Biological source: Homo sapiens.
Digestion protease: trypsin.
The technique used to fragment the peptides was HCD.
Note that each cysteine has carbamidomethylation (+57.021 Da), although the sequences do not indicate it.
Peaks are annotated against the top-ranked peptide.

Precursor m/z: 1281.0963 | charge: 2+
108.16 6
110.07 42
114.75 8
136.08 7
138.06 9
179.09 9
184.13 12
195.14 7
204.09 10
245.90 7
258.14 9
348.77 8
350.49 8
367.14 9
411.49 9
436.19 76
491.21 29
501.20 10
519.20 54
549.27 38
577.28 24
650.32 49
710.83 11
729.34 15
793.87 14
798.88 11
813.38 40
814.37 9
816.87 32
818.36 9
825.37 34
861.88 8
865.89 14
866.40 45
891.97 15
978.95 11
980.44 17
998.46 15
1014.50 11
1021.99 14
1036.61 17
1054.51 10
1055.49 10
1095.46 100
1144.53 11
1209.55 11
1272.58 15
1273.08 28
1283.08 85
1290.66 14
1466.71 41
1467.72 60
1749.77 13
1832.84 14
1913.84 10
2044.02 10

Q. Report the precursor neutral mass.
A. It comes to 2560.178 Da, via (m/z − 1.00728) × 2.

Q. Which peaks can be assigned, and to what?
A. 1095.46 b9, 436.19 y3, 1467.72 y12 isotope, 519.20 b4, 650.32 y5, 866.40 b7, 110.07 imm(H), 1466.71 y12, 813.38 y6, 549.27 y4, 825.37 b14 2+, 816.87 b14-NH3 2+, 1273.08 precursor-NH3 2+ isotope, 980.44 b8, 729.34 b6, 1272.58 precursor-NH3 2+, 998.46 b17-NH3 2+, 865.89 b15-H2O 2+, 1021.99 y17 2+, 1832.84 y15, 501.20 b4-H2O, 258.14 y2-H2O, 136.08 imm(Y)

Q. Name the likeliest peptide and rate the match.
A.
- MYSHPLHNDPNLETVYTLCEK (99%)